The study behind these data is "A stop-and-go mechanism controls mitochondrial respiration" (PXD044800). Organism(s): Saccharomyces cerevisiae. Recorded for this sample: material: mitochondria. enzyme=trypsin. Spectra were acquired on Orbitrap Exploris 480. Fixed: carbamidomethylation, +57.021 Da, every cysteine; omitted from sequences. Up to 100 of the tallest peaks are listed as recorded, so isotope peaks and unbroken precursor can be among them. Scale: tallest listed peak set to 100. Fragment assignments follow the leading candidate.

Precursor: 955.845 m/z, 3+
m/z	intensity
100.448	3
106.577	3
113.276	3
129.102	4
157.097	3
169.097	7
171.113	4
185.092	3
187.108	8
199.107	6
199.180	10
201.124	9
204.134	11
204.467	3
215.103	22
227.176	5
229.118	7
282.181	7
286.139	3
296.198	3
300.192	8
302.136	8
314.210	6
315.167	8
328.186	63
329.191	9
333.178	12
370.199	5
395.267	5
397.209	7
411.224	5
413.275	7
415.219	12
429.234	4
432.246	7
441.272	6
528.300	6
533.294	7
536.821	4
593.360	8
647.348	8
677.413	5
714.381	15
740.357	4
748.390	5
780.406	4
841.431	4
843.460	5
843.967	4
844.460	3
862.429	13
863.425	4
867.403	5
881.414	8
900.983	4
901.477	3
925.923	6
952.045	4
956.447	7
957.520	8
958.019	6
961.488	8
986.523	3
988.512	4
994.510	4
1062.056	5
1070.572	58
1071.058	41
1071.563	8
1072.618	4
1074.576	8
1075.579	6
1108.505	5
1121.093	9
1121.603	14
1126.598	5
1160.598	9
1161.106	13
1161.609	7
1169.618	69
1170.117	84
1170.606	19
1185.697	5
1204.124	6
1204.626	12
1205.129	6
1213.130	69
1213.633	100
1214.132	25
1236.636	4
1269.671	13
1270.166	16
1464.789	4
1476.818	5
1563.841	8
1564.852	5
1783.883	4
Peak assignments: y(2) (204.13), y(3) (333.18), y(4) (432.25), y(5) (533.29), y(7) (748.39), y(8) (862.43), y(9) (961.49), y(10) (1074.58), y(15)²⁺ (843.46), y(16)²⁺ (900.98), y(17)²⁺ (957.52), y(19)²⁺ (1070.57), y(20)²⁺ (1121.09), y(21)²⁺ (1169.62), y(22)²⁺ (1213.13), y(23)²⁺ (1269.67), b(2) (215.10), b(3) (328.19), b(4) (441.27), b(5) (528.30), b(14) (1563.84), y(1)-H2O (129.10), y(3)-H2O (315.17), y(4)-NH3 (415.22), y(19)-NH3²⁺ (1062.06), y(21)-H2O²⁺ (1160.60), y(22)-H2O²⁺ (1204.12), y(22)-NH3²⁺ (1204.63), a(2) (187.11), a(3) (300.19), a(4) (413.28), internal-SP-CO (157.10), internal-PT-CO (171.11), internal-SP (185.09), internal-PT (199.11), internal-LI-CO (199.18), internal-IS (201.12), internal-LI (227.18), internal-DL (229.12), internal-SPT (286.14), internal-LIS-H2O (296.20), internal-LIS (314.21), internal-DLIS (429.23), b(3) iso1 (329.19), y(15)²⁺ iso1 (843.97), y(8) iso1 (863.43), y(17)²⁺ iso1 (958.02), y(10) iso1 (1075.58), y(20)²⁺ iso1 (1121.60), y(21)-H2O²⁺ iso1 (1161.11), y(21)-H2O²⁺ iso2 (1161.61), y(21)²⁺ iso1 (1170.12), y(22)-NH3²⁺ iso1 (1205.13), y(22)²⁺ iso1 (1213.63), y(22)²⁺ iso2 (1214.13), y(23)²⁺ iso1 (1270.17), b(14) iso1 (1564.85)
Leading candidate: VDLISPTPELDLNRLDLVNTNTVEGK
Confidence: very strong, 99%
Modifications: none
Elemental formula: C124H209N33O44
Matched intensity: 77%
Protein match: Large ribosomal subunit protein uL4m (YML6, P51998)
Location: 173-198
Protein's organism: Saccharomyces cerevisiae
Neutral mass: 2864.513 Da